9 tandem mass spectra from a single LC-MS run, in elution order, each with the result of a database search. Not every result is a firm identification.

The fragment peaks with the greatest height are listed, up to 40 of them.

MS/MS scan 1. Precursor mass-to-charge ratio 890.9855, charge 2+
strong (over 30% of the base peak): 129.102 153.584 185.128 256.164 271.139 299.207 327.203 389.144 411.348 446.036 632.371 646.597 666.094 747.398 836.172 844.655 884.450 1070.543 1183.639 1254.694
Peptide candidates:
#1 LAAAQAALSVHDGKGAATK isolated at M+1 | 99%
Peak identities: y7 at 632.371; y8 at 747.398; y9 at 884.450; y11 at 1070.543; y12 at 1183.639; y13 at 1254.694; b2 at 185.128; b3 at 256.164; b4 at 327.203; y1-H2O at 129.102; a4 at 299.207; int(AAQ) at 271.139

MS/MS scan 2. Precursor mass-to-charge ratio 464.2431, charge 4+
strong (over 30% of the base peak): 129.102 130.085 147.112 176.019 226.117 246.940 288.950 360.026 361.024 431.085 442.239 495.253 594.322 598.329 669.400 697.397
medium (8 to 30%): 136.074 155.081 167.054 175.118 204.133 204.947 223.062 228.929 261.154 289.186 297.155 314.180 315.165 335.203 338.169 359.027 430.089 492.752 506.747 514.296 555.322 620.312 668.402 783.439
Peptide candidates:
#1 TPGVGEHQLH[+57.0215]INPQAAK | 20%
#2 TPGVGEH[+57.0215]QLHINPQAAK | 15%
These differ only in where the modification sits.
Peak identities for the first candidate: y1 at 147.112; y3 at 289.186; y5 at 514.296; y1-H2O at 129.102; y1-NH3 at 130.085

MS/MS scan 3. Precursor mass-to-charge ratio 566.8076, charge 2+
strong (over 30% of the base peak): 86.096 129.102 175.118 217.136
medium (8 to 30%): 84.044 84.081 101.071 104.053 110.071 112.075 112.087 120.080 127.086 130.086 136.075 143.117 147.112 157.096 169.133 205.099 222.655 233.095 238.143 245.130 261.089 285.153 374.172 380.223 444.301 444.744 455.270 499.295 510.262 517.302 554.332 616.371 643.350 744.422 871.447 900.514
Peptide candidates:
#1 TMK[+27.9949]QVAGTLR | 90%
Peak identities: y1 at 175.118; y5 at 517.302; y6 at 616.371; y7 at 744.422; y8 at 900.514; b2 at 233.095; y5-H2O at 499.295; a2 at 205.099; immonium Q-NH3 at 84.044; immonium L/I at 86.096; immonium Q at 101.071; immonium M at 104.053; immonium R-NH3 at 112.087

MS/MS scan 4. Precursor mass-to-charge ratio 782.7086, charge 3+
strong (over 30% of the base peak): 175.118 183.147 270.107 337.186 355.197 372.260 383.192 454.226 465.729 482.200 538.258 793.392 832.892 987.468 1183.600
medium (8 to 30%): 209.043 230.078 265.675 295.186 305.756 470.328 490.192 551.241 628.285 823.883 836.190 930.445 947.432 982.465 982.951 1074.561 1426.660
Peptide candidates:
#1 [+27.9949]-SGPIADIHTNEPVGHGVNNSFR | 40%
Peak identities: y1 at 175.118; y7 at 793.392; y8 at 930.445; y8(2+) at 465.729; y9 at 987.468; y11 at 1183.600; y13 at 1426.660; y15(2+) at 832.892; y18(2+) at 982.465; b3 at 270.107; b4 at 383.192; b5 at 454.226; y15-H2O(2+) at 823.883; b6-H2O at 551.241; a4 at 355.197; int(HTNE) at 482.200

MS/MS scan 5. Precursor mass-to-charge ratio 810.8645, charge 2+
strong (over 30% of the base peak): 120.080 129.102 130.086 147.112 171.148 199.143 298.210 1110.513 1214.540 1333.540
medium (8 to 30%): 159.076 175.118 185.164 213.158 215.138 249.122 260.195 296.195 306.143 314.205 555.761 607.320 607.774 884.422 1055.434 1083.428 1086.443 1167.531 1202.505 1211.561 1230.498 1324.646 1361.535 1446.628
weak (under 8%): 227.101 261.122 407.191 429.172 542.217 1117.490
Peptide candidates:
#1 TGFTPGQENEFMIK plus a sodium ion in place of a proton (+21.982 Da), site not determined | 90%
Peak identities: y1 at 147.112; y2 at 260.195; y9 at 1117.490; y10 at 1214.540; y10(2+) at 607.774; b2 at 159.076; b3 at 306.143; b4 at 407.191; b10 at 1083.428; b11 at 1230.498; b12 at 1361.535; y1-H2O at 129.102; y1-NH3 at 130.086; a10 at 1055.434; a11 at 1202.505; a12 at 1333.540; int(FT) at 249.122; int(GQEN) at 429.172; immonium F at 120.080

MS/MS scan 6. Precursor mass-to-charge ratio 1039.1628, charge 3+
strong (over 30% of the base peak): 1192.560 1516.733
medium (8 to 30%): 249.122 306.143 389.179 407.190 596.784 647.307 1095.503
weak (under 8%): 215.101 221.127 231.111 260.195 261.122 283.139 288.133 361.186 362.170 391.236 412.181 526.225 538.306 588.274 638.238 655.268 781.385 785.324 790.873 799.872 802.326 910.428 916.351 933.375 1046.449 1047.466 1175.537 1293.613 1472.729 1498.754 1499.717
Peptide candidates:
#1 AAYTSAGVTDVTIVESC[+57.0215]DALEQAM[+15.9949]RRQR isolated at M+1 | 40%
Peak identities: b3 at 306.143; b4 at 407.190; b3-H2O at 288.133; b4-H2O at 389.179

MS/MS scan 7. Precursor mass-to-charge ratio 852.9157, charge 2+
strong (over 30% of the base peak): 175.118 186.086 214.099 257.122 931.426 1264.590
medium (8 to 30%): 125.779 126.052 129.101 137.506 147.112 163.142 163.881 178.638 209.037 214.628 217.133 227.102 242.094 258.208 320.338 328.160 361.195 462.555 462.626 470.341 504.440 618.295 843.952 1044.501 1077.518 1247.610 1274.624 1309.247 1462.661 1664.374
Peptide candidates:
#1 GQAAIGYIPTDQEWR | 99%
Peak identities: y1 at 175.118; y2 at 361.195; y4 at 618.295; y7 at 931.426; y8 at 1044.501; y10 at 1264.590; b2 at 186.086; b3 at 257.122; b4 at 328.160

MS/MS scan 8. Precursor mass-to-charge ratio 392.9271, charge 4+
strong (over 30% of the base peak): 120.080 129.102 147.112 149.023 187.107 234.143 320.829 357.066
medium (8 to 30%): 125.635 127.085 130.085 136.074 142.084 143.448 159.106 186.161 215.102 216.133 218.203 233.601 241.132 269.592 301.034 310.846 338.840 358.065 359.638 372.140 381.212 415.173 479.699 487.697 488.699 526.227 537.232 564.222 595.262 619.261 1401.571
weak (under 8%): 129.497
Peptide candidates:
#1 DVVADYKFPDFSK with a calcium ion in place of two protons (+37.947 Da) (unlocalised) | 90%
Peak identities: y1 at 147.112; y2 at 234.143; y3 at 381.212; b2 at 215.102; b7(2+) at 415.173; b9(2+) at 537.232; y1-H2O at 129.102; y1-NH3 at 130.085; y2-H2O at 216.133; y10-H2O(2+) at 619.261; b8-H2O(2+) at 479.699; a2 at 187.107; immonium F at 120.080; immonium Y at 136.074

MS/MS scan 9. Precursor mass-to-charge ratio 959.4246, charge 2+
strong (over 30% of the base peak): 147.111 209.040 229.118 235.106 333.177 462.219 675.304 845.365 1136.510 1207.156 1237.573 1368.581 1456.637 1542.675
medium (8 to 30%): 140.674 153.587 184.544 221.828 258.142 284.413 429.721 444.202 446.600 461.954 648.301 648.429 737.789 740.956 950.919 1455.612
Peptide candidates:
#1 LDFSSMTPQQLADEGEK, carrying a sodium ion in place of a proton (+21.982 Da) at an undetermined site | 90%
Peak identities: y1 at 147.111; y3 at 333.177; y4 at 462.219; y10 at 1136.510; y11 at 1237.573; y12 at 1368.581; y13 at 1455.612; y14 at 1542.675; y15(2+) at 845.365; b2 at 229.118; b13 at 1456.637; y2-H2O at 258.142; y4-H2O at 444.202; p-NH3(2+) at 950.919; int(FS) at 235.106; int(PQQLAD[+21.9819]) at 675.304

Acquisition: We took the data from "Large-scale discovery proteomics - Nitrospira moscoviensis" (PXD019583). Source species: Nitrospira moscoviensis. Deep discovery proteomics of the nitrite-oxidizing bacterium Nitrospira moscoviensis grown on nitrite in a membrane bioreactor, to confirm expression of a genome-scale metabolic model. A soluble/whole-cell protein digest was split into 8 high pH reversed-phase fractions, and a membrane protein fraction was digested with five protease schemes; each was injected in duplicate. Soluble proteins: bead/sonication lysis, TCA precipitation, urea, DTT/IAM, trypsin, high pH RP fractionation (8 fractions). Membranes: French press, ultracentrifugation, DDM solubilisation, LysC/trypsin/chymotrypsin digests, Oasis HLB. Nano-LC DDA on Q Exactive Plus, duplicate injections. The sample: run type: fraction series; strain: M-1; genome: NZ_CP011801.1; material: cells; medium: NOB mineral salts medium with nitrite; setting: membrane bioreactor, steady state; extract: soluble protein fraction, high pH reversed-phase fractionated; fraction: high pH fraction 4. Enzyme: trypsin.